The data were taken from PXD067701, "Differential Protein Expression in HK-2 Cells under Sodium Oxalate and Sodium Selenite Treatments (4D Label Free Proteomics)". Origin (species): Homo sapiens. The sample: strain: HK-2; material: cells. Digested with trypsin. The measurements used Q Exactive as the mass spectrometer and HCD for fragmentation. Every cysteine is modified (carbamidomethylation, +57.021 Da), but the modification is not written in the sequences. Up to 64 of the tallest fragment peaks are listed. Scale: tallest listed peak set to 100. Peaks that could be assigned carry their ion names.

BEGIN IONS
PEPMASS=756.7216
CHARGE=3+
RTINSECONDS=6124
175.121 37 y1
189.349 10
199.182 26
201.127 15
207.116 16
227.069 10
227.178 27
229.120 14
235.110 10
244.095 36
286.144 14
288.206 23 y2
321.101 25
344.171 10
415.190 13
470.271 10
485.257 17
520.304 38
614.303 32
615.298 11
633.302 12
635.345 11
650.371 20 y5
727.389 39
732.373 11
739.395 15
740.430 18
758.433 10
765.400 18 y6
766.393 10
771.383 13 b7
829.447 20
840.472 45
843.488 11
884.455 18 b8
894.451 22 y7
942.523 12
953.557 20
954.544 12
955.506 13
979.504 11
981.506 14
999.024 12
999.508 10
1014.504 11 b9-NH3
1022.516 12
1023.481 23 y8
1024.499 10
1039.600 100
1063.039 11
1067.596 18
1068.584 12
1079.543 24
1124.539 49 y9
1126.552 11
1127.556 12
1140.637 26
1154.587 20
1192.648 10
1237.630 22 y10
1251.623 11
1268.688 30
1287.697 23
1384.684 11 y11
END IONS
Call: VNESLNNLFITEEDYQALR [very likely]
Formula: C99H154N26O35
Error: +15.8 ppm
From protein: Clathrin heavy chain 1 (CLTC, Q00610)
Location: 1463-1481
Taxon: Homo sapiens
Order not fixed by the main ion series: V1-N7, Y15-A17